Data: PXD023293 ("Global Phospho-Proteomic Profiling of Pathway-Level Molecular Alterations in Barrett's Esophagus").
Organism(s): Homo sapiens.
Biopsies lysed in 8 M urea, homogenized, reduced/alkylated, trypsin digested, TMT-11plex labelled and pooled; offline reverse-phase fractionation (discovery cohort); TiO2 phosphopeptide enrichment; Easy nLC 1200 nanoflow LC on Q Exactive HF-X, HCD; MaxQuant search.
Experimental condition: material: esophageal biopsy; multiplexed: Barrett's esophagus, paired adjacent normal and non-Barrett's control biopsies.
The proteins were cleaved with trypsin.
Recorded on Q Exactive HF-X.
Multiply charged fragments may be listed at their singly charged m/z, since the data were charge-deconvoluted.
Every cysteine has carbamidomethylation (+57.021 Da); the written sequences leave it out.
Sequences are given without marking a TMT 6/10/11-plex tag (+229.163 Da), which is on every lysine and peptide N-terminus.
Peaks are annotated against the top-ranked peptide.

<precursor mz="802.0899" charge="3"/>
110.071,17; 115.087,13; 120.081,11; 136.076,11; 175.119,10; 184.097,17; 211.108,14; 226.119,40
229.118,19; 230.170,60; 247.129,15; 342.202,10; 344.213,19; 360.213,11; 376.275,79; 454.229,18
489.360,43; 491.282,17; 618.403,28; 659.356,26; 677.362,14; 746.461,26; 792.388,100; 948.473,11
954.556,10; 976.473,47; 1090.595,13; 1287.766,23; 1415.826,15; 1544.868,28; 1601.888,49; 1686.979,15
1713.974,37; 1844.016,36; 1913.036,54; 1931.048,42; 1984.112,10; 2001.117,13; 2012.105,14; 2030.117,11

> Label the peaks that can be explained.
120.08 = F immonium, 226.12 = PQ internal, 229.12 = LD internal, 230.17 = cleaved tag, 344.21 = b_1, 376.28 = y_1, 454.23 = PQLD internal, 489.36 = y_2, 491.28 = b_2, 618.40 = y_3, 659.36 = b_3-H2O, 677.36 = b_3, 746.46 = y_4, 792.39 = b_4, 948.47 = a_6, 976.47 = b_6, 1090.60 = y_7

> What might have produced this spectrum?
1. NFWDPSPQLDTQQEIK: confident

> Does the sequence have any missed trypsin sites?
Missed sites: 0.

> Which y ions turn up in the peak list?
y1, y2, y3, y4 and y7.

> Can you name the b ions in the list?
b1, b2, b3, b4 and b6.

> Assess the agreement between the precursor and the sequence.
Referenced to the computed m/z of 802.0898, the error is +0.1 ppm.